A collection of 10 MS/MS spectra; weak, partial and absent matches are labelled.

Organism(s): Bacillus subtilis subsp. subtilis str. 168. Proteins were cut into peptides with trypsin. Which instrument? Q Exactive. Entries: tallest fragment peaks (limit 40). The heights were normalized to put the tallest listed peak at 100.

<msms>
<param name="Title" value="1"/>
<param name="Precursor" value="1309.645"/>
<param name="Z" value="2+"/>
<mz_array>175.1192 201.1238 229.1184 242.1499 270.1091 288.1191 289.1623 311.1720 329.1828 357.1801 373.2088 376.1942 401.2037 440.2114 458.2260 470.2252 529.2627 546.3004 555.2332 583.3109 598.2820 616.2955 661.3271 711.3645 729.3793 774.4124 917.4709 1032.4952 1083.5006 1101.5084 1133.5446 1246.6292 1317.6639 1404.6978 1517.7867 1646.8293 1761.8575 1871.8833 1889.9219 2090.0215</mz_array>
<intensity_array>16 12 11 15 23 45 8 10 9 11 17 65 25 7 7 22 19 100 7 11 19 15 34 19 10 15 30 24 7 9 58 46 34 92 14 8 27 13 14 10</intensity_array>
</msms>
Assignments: 175.1192 [y1], 289.1623 [y2], 376.1942 [y3], 546.3004 [y5], 661.3271 [y6], 774.4124 [y7], 917.4709 [y8], 1032.4952 [y9], 1133.5446 [y10], 1246.6292 [y11], 1317.6639 [y12], 1404.6978 [y13], 1517.7867 [y14], 1646.8293 [y15], 1761.8575 [y16], 1889.9219 [y17], 2090.0215 [y19], 288.1191 [b3], 401.2037 [b4], 529.2627 [b5], 616.2955 [b6], 729.3793 [b7], 1101.5084 [b10], 270.1091 [b3-H2O], 598.2820 [b6-H2O], 711.3645 [b7-H2O], 1083.5006 [b10-H2O], 373.2088 [a4], 201.1238 [int(SI)], 229.1184 [int(DL)], 242.1499 [int(LQ)], 311.1720 [int(LQS-H2O)], 329.1828 [int(LQS)], 357.1801 [int(DLQ)], 458.2260 [int(TDLQ)]
Possible sequences:
  ATDLQSIQDEISALTDE[Methyl]IDGISNR (confidence 0.90)
PTMs: methylation on E17; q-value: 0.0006; Taxon: Bacillus subtilis

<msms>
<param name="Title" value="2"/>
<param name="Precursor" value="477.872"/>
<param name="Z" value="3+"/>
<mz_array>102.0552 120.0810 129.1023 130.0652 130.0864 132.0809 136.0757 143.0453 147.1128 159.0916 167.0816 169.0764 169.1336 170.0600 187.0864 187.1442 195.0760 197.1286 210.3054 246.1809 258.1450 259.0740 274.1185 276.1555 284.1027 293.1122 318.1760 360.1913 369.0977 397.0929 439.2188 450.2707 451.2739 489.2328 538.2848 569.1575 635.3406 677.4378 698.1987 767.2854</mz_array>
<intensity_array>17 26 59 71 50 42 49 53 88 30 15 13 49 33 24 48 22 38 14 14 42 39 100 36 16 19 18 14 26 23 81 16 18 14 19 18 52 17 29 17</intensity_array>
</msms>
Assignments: 147.1128 [y1], 276.1555 [y2], 439.2188 [y3], 538.2848 [y4], 635.3406 [y5], 318.1760 [y5 2+], 569.1575 [b4], 698.1987 [b5], 129.1023 [y1-H2O], 130.0864 [y1-NH3], 258.1450 [y2-H2O], 284.1027 [b2-H2O], 274.1185 [a2], 169.1336 [int(VP-CO)], 197.1286 [int(VP)], 293.1122 [int(YE)], 360.1913 [int(PVY)], 397.0929 [int(D[Cation:Al]QE)], 489.2328 [int(PVYE)], 102.0552 [imm. E], 136.0757 [imm. Y], 159.0916 [imm. W]
Possible sequences:
  DWDQEVPVYEK + an aluminium ion in place of three protons (+23.958 Da) (site open) (confidence 0.90)
Taxon: Bacillus subtilis

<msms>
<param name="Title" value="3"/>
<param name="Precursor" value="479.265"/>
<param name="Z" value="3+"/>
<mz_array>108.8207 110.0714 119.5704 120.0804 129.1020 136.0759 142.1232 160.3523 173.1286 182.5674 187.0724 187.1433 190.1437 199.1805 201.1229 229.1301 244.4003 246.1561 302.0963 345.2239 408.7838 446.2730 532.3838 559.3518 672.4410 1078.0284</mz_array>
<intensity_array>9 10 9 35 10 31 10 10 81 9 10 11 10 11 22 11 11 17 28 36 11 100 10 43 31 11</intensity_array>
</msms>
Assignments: 246.1561 [y2], 345.2239 [y3], 446.2730 [y4], 559.3518 [y5], 672.4410 [y6], 201.1229 [b2], 229.1301 [y2-NH3], 173.1286 [a2], 187.0724 [int(DA)], 302.0963 [int(DAD)], 136.0759 [imm. Y]
Possible sequences:
  TVDADYVLITVGR[Methyl] (confidence 0.90)
PTMs: methylation on R13; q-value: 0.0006; Taxon: Bacillus subtilis

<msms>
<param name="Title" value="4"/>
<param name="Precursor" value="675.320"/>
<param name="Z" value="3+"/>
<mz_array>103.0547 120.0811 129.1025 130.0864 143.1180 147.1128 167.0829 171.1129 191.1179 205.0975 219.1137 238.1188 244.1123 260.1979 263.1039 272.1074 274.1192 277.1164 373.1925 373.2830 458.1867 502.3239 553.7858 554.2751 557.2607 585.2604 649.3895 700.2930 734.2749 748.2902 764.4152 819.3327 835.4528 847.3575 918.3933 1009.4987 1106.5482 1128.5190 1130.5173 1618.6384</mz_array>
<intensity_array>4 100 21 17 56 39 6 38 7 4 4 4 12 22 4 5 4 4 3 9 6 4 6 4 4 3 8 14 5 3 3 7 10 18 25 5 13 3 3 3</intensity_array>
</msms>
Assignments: 147.1128 [y1], 260.1979 [y2], 373.2830 [y3], 502.3239 [y4], 649.3895 [y5], 764.4152 [y6], 835.4528 [y7], 1009.4987 [y8], 1106.5482 [y9], 553.7858 [y9 2+], 171.1129 [b2], 700.2930 [b7], 847.3575 [b8], 918.3933 [b9], 129.1025 [y1-H2O], 130.0864 [y1-NH3], 143.1180 [a2], 191.1179 [int(AF-CO)], 205.0975 [int(FG)], 219.1137 [int(AF)], 244.1123 [int(PC[+71.0371]-CO)], 263.1039 [int(DF)], 272.1074 [int(PC[+71.0371])], 277.1164 [int(FE)], 120.0811 [imm. F]
Possible sequences:
  VAFGSVDFAPC[Propionamide]ADFELLK, carrying an aluminium ion in place of three protons (+23.958 Da) at an undetermined site (confidence 0.40)
  none of these (confidence 0.60)

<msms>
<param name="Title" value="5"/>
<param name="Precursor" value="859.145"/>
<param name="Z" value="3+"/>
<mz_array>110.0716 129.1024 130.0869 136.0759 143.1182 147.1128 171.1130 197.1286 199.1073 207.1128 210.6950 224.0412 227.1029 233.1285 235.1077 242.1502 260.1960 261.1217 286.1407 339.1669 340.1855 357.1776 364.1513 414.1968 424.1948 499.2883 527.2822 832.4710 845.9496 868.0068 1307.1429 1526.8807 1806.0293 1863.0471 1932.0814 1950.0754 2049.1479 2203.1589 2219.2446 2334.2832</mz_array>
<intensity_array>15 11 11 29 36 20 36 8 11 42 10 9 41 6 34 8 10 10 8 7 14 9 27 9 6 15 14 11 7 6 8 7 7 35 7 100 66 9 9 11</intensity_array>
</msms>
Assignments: no assignments
Possible sequences: unassigned

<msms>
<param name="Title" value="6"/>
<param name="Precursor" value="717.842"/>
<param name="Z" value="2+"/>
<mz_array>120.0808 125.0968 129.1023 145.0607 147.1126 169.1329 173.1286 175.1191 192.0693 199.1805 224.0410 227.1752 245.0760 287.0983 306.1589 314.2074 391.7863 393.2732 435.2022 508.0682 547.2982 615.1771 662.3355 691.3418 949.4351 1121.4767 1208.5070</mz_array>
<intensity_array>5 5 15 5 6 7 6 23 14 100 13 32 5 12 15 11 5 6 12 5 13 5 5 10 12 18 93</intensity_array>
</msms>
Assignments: 175.1191 [y1], 306.1589 [y2], 435.2022 [y3], 691.3418 [y5], 949.4351 [y7], 1121.4767 [y9], 1208.5070 [y10], 227.1752 [b2], 314.2074 [b3], 199.1805 [a2], 145.0607 [int(SG)], 245.0760 [int(DE)]
Possible sequences:
  ILSGDEEE[Methyl]IEMR (confidence 0.75)
  ILSGDEEEIE[Methyl]MR (confidence 0.05)
  none of these (confidence 0.20)
The fragments leave the site open.

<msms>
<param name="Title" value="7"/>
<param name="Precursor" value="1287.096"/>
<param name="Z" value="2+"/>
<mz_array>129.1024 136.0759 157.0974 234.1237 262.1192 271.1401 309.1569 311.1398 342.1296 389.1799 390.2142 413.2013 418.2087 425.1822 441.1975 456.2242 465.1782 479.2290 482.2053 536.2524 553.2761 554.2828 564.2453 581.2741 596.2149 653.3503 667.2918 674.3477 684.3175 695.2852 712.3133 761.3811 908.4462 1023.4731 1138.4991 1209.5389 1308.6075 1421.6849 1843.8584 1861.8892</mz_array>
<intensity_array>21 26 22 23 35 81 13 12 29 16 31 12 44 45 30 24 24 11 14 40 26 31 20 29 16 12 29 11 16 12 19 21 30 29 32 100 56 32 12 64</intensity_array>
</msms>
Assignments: no assignments
Possible sequences: not identified

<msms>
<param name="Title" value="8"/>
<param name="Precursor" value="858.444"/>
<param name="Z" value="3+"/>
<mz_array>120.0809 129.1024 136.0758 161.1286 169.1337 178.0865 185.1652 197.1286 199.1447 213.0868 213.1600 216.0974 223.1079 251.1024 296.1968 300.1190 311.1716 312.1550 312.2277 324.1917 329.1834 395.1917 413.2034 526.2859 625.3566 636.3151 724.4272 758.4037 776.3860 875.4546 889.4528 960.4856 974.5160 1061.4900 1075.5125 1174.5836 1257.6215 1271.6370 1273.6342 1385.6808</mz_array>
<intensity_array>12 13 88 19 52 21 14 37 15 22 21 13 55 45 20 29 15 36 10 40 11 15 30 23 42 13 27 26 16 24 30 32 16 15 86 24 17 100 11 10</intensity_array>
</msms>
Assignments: no assignments
Possible sequences: unidentified

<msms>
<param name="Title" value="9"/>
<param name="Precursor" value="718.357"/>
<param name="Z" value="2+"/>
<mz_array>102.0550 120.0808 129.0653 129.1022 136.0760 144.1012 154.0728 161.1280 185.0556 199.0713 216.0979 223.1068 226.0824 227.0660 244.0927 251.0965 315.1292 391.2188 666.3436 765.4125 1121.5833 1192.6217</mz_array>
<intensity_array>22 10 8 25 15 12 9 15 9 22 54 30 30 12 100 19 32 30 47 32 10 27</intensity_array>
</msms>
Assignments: 391.2188 [y3], 666.3436 [y5], 765.4125 [y6], 1121.5833 [y9], 1192.6217 [y10], 244.0927 [b2], 315.1292 [b3], 129.1022 [y1-H2O], 226.0824 [b2-H2O], 227.0660 [b2-NH3], 216.0979 [a2], 102.0550 [imm. E], 120.0808 [imm. F]
Possible sequences:
  NEADQLVFQTE[Methyl]K (confidence 0.40)
  none of these (confidence 0.60)

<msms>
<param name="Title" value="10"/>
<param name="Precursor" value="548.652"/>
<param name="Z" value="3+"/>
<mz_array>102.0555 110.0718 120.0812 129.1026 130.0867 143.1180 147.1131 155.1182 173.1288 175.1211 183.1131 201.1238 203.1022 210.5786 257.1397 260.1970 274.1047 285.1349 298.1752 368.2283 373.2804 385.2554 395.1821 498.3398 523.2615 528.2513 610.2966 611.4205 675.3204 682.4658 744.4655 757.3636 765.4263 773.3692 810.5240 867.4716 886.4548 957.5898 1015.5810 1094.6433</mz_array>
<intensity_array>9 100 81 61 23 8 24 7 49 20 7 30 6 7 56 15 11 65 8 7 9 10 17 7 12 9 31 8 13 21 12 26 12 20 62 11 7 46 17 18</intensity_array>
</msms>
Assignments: 147.1131 [y1], 260.1970 [y2], 373.2804 [y3], 744.4655 [y7], 1015.5810 [y10], 765.4263 [y15 2+], 201.1238 [b2], 129.1026 [y1-H2O], 130.0867 [y1-NH3], 183.1131 [b2-H2O], 173.1288 [a2], 274.1047 [int(SEG)], 102.0555 [imm. E]
Possible sequences:
  LSEGIKN[Deamidated]GVGNSILIK selected as M+1 (confidence 0.85)
  none of these (confidence 0.15)
PTMs: deamidation on N7; Taxon: Bacillus subtilis